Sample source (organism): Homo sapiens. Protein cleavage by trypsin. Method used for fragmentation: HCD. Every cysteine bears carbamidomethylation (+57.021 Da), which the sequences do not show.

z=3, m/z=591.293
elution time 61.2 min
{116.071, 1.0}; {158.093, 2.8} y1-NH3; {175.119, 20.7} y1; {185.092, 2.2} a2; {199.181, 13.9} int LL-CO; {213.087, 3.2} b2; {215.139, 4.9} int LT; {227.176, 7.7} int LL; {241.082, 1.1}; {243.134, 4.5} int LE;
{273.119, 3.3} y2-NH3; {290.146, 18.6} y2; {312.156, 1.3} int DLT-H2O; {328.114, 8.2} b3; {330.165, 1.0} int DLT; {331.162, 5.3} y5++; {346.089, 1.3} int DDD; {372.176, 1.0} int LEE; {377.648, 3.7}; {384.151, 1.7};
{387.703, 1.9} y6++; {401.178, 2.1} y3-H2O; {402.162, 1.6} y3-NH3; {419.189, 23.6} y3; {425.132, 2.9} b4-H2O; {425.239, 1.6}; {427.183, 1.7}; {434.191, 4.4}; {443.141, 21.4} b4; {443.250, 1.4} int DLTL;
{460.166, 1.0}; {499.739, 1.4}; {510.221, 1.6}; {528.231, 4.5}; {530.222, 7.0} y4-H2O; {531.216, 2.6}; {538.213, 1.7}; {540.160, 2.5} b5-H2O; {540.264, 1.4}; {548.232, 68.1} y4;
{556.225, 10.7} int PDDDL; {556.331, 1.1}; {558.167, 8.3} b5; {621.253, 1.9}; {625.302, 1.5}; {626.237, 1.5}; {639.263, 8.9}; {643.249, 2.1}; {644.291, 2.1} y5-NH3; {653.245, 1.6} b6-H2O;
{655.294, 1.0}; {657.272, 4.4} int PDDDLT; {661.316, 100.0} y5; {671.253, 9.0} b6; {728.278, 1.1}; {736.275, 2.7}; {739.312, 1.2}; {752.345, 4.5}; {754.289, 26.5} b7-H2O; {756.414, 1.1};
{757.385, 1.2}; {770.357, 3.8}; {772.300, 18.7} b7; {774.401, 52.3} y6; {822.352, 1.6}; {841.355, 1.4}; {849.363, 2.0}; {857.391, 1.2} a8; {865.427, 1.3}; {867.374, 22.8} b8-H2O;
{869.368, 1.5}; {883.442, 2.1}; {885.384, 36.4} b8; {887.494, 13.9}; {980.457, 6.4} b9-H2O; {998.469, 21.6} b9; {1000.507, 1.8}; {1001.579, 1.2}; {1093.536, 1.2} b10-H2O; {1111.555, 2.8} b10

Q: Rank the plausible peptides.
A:
- DPDDDLTLLILEEDR - 0.99